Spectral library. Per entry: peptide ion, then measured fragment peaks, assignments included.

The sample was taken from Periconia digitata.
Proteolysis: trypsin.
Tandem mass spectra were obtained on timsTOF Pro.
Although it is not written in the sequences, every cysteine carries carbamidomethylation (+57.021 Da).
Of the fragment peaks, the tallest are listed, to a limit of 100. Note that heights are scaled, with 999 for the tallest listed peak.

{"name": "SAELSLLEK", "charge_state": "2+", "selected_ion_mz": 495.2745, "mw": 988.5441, "peak_list": [[235.120, 33], [236.780, 11], [258.136, 14], [276.152, 28, "y(2)+"], [286.165, 22], [288.118, 34, "b(3)+"], [314.182, 20], [316.106, 14], [331.168, 16], [372.173, 15], [388.547, 26], [389.240, 77, "y(3)+"], [390.220, 16], [401.193, 19, "b(4)+"], [424.249, 15], [425.228, 77], [435.181, 12], [441.796, 43], [443.247, 45, "y(8)-NH3++"], [448.238, 18], [450.271, 16], [453.235, 15], [461.254, 12], [462.923, 29], [470.218, 41, "b(5)-H2O+"], [471.266, 11], [484.207, 11], [486.272, 25, "parent-H2O++"], [492.297, 24], [499.298, 27], [502.313, 86, "y(4)+"], [504.254, 18], [510.320, 27], [511.300, 14], [514.279, 21], [518.279, 34], [528.933, 20], [556.336, 48], [579.324, 12], [583.306, 14, "b(6)-H2O+"], [588.798, 30], [589.347, 497, "y(5)+"], [596.345, 190], [604.331, 11], [609.379, 14], [631.364, 50], [638.337, 23], [643.333, 14], [646.353, 13], [657.366, 11], [672.430, 12], [684.416, 26, "y(6)-H2O+"], [687.875, 27], [702.435, 731, "y(6)+"], [704.440, 50], [717.326, 16], [731.358, 38], [743.286, 36], [744.443, 16], [745.398, 49], [748.383, 15], [761.448, 15], [768.263, 14], [778.412, 18], [813.311, 26], [813.471, 209, "y(7)-H2O+"], [815.516, 21], [831.478, 999, "y(7)+"], [833.201, 15], [856.233, 26], [857.484, 28], [876.482, 33], [877.441, 11], [884.517, 10, "y(8)-H2O+"], [902.486, 48], [913.512, 18], [1159.638, 25]]}
Probability: 99%

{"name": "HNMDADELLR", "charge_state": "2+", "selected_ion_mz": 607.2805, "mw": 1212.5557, "peak_list": [[252.105, 13, "b(2)+"], [530.326, 23, "y(4)+"], [589.758, 13], [598.280, 17, "parent-H2O++"], [598.768, 54, "parent-NH3++"], [645.350, 17, "y(5)+"], [684.240, 13, "b(6)+"], [716.387, 24, "y(6)+"], [779.383, 12], [831.415, 62, "y(7)+"], [962.452, 119, "y(8)+"], [973.444, 14], [1039.448, 12, "b(9)+"], [1076.497, 145, "y(9)+"], [1087.469, 40], [1197.532, 53], [1213.550, 999, "parent+"]]}
Probability: 99%

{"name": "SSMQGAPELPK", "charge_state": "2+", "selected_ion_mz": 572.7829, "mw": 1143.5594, "peak_list": [[143.025, 24], [226.157, 25], [243.106, 34], [244.161, 27, "y(2)+"], [260.102, 30], [279.141, 25], [281.119, 23], [285.119, 27], [329.124, 34], [333.117, 62], [341.171, 43], [344.137, 26], [357.117, 22], [368.108, 38], [376.153, 24], [395.162, 23], [398.203, 28], [415.192, 59], [420.232, 110, "y(8)++"], [430.206, 36], [432.186, 76], [433.256, 42], [435.217, 30], [440.244, 29], [455.765, 27], [456.145, 23], [477.198, 50], [491.216, 34], [500.721, 34], [506.279, 35], [529.281, 50, "y(10)++"], [531.280, 45], [534.223, 45], [562.222, 65, "b(6)+"], [567.645, 51], [577.279, 30], [579.292, 38], [583.345, 359, "y(5)+"], [596.306, 57], [602.348, 86], [614.320, 659], [626.229, 22], [627.296, 23], [642.341, 27], [647.248, 28], [654.380, 154, "y(6)+"], [667.281, 59], [678.301, 22], [682.360, 39], [685.272, 31], [710.430, 22], [711.397, 999, "y(7)+"], [712.307, 34], [717.301, 35], [729.334, 94], [743.372, 28], [769.413, 72], [781.244, 38], [784.425, 57], [787.288, 28], [800.454, 63], [802.182, 26], [805.434, 32], [807.372, 51], [808.344, 26], [821.435, 128, "y(8)-H2O+"], [822.440, 336, "y(8)-NH3+"], [825.324, 44], [831.373, 107], [839.455, 673, "y(8)+"], [844.477, 36], [853.447, 23], [856.408, 22], [859.435, 26], [862.300, 22], [864.455, 28], [870.422, 31], [872.417, 52], [877.460, 27], [887.456, 23], [899.439, 29], [901.393, 116, "b(9)+"], [903.403, 22], [935.430, 116], [937.462, 33], [939.396, 23], [944.455, 173], [955.396, 85], [970.433, 285], [971.517, 57], [981.539, 29], [999.448, 22], [1013.387, 22], [1042.507, 35], [1045.483, 22], [1053.412, 274], [1102.462, 95], [1126.504, 143], [1145.478, 316], [1505.783, 92]]}
Probability: 98%

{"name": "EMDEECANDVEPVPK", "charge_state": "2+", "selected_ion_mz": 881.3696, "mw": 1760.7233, "peak_list": [[243.075, 12, "b(2)-H2O+"], [244.161, 11, "y(2)+"], [261.087, 13, "b(2)+"], [358.101, 16, "b(3)-H2O+"], [419.127, 12], [440.287, 60, "y(4)+"], [441.283, 13], [487.142, 19, "b(4)-H2O+"], [505.154, 16, "b(4)+"], [520.135, 11], [551.302, 25], [560.302, 14], [569.325, 82, "y(5)+"], [589.189, 11], [599.172, 15], [616.187, 21, "b(5)-H2O+"], [634.201, 52, "b(5)+"], [668.390, 15, "y(6)+"], [672.221, 13], [690.261, 11], [699.881, 14], [753.857, 11], [756.258, 11], [760.199, 13], [774.358, 19], [776.216, 22, "b(6)-H2O+"], [783.430, 72, "y(7)+"], [795.229, 18], [801.351, 18], [817.348, 13], [837.277, 11], [846.341, 16], [847.278, 25], [850.881, 19], [865.266, 35, "b(7)+"], [872.858, 11, "parent-NH3++"], [883.363, 49], [897.460, 78, "y(8)+"], [944.261, 25], [961.288, 29, "b(8)-H2O+"], [968.493, 39, "y(9)+"], [975.346, 37], [1075.450, 15], [1078.329, 19], [1095.328, 26], [1128.524, 92, "y(10)+"], [1132.435, 17], [1155.524, 11], [1175.398, 19, "b(10)-H2O+"], [1194.408, 21], [1258.571, 15], [1268.404, 15], [1278.606, 11], [1323.452, 19], [1386.586, 30, "y(12)+"], [1501.634, 24, "y(13)+"], [1517.754, 15], [1518.554, 30, "b(13)+"], [1561.733, 18], [1653.889, 27], [1725.718, 62], [1759.783, 164], [1761.717, 999, "parent+"]]}
Probability: 99%

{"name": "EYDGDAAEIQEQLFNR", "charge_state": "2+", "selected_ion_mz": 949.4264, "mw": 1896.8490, "peak_list": [[265.115, 13, "a(2)+"], [294.179, 17], [315.123, 10], [331.156, 14], [349.537, 10], [390.126, 11, "b(3)-H2O+"], [419.204, 10, "y(3)-NH3+"], [436.222, 49, "y(3)+"], [442.266, 13], [480.178, 14], [482.289, 21], [514.184, 21], [522.379, 10], [545.273, 11], [549.311, 22, "y(4)+"], [559.198, 10], [562.178, 21, "b(5)-H2O+"], [590.181, 13], [593.310, 15], [600.260, 18], [611.346, 18], [633.206, 34, "b(6)-H2O+"], [638.341, 11], [643.253, 11], [646.317, 14], [651.219, 36, "b(6)+"], [677.366, 71, "y(5)+"], [683.286, 20], [684.348, 19], [697.425, 12], [704.245, 16, "b(7)-H2O+"], [704.396, 17], [717.386, 11], [722.258, 30, "b(7)+"], [723.369, 26], [724.418, 64], [727.431, 13], [729.910, 23], [732.384, 16], [733.299, 37], [737.850, 10], [746.864, 17], [770.863, 14], [798.438, 10], [799.852, 16], [801.313, 23], [803.364, 42, "y(14)++"], [804.908, 19], [806.411, 37, "y(6)+"], [818.864, 16], [822.344, 12], [827.854, 15], [842.870, 13], [851.307, 36, "b(8)+"], [874.440, 18], [883.461, 11], [885.906, 21], [890.399, 22], [890.843, 14], [902.441, 13], [906.423, 18], [917.443, 26, "y(7)-NH3+"], [919.451, 38], [934.461, 85, "y(7)+"], [937.484, 19], [941.011, 11], [946.366, 11, "b(9)-H2O+"], [955.425, 11], [964.386, 28, "b(9)+"], [966.535, 24], [994.397, 10], [1005.505, 26], [1047.551, 85, "y(8)+"], [1048.104, 15], [1070.412, 11], [1087.442, 65], [1092.445, 16, "b(10)+"], [1151.596, 28], [1173.614, 91], [1176.594, 77, "y(9)+"], [1178.599, 17], [1184.421, 16], [1185.626, 18], [1200.631, 10], [1221.492, 14, "b(11)+"], [1247.628, 29, "y(10)+"], [1309.605, 22], [1332.515, 14, "b(12)-NH3+"], [1375.601, 16], [1407.704, 12], [1445.770, 10], [1514.683, 12], [1622.782, 28], [1654.886, 149], [1706.808, 25], [1878.853, 52], [1895.862, 182], [1897.855, 999, "parent+"]]}
Probability: 99%